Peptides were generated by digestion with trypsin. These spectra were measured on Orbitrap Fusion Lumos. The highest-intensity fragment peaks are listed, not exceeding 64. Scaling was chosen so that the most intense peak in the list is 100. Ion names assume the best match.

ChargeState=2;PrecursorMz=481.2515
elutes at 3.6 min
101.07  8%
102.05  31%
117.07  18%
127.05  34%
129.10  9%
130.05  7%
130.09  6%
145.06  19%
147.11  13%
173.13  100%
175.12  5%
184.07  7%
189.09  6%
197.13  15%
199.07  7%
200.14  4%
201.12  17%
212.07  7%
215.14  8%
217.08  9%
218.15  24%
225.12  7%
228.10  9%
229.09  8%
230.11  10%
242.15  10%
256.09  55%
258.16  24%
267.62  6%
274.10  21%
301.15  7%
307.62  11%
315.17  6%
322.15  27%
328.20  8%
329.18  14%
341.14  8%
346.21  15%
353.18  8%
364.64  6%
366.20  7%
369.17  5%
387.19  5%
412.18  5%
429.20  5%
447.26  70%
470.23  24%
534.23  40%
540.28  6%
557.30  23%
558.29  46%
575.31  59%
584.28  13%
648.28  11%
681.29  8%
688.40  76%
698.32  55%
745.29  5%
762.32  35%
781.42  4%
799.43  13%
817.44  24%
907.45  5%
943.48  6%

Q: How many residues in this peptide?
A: 9 residues long.

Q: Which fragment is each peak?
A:
147.11: y1
218.15: y2
346.21: y3
447.26: y4
575.31: y5
688.40: y6
817.44: y7
145.06: b2
274.10: b3
387.19: b4
129.10: y1-H2O
130.09: y1-NH3
200.14: y2-H2O
201.12: y2-NH3
328.20: y3-H2O
329.18: y3-NH3
557.30: y5-H2O
558.29: y5-NH3
799.43: y7-H2O
127.05: b2-H2O
256.09: b3-H2O
369.17: b4-H2O
117.07: a2
189.09: int(SE-CO)
199.07: int(SE-H2O)
217.08: int(SE)
230.11: int(QT)
242.15: int(LQ)
301.15: int(TQA)
101.07: imm Q
102.05: imm E

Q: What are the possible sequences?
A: GSELQTQAK (0.99)

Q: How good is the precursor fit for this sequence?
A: Calculated m/z 481.2511 implies an error of +0.9 ppm.

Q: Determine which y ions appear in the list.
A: y1, y2, y3, y4, y5, y6 and y7.